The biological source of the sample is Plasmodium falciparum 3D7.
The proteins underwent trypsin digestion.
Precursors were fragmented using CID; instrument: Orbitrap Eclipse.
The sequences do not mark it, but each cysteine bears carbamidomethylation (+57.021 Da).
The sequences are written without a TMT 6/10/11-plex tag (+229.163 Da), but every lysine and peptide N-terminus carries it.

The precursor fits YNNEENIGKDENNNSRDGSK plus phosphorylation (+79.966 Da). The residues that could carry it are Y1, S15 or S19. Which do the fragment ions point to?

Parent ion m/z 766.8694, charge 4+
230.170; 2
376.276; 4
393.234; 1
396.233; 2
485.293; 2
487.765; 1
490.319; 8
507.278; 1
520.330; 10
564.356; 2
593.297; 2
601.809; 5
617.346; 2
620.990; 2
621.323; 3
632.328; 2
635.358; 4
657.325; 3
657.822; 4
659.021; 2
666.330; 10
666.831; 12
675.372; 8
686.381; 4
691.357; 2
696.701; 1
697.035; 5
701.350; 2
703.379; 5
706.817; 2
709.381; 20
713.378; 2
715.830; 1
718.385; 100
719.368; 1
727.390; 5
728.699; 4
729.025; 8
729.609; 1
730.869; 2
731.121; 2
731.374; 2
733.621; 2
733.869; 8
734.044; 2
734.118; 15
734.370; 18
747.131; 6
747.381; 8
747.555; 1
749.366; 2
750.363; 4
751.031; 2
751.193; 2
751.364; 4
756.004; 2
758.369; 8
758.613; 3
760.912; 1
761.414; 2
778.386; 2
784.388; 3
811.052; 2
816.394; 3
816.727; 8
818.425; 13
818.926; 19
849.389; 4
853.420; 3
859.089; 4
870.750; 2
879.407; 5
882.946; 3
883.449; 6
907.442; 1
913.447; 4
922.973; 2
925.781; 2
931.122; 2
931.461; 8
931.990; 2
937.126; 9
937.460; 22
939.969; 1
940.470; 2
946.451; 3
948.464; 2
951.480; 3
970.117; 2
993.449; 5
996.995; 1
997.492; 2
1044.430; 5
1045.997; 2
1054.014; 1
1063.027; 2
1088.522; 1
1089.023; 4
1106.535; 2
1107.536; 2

YNNEENIGKDENNNS[Phospho]RDGSK, modified at S15. Placement on S15 fits y5^2 at 396.233, y3 at 520.330 and y4 at 635.358; placement on S19 does not. The assignment to S15 agrees with b10^2 at 818.425, b5 at 879.407 and b6 at 993.449, while the assignment to Y1 does not.

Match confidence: confident
Fragment matches: 230.170 whole tag, 376.276 y1, 393.234 b1, 396.233 y5^2, 487.765 y7-H3PO4^2, 507.278 b2, 520.330 y3, 601.809 y9-H3PO4^2, 617.346 y4-H2O, 621.323 b3, 635.358 y4, 666.330 y10-H3PO4^2, 666.831 y10-H3PO4^2 M+1, 750.363 b4, 760.912 b9^2, 761.414 b9^2 M+1, 818.425 b10^2, 818.926 b10^2 M+1, 879.407 b5, 882.946 b11^2, 883.449 b11^2 M+1, 931.461 b12-NH3^2, 939.969 b12^2, 940.470 b12^2 M+1, 993.449 b6, 996.995 b13^2, 997.492 b13^2 M+1, 1054.014 b14^2, 1088.522 b7-H2O, 1106.535 b7, 1107.536 b7 M+1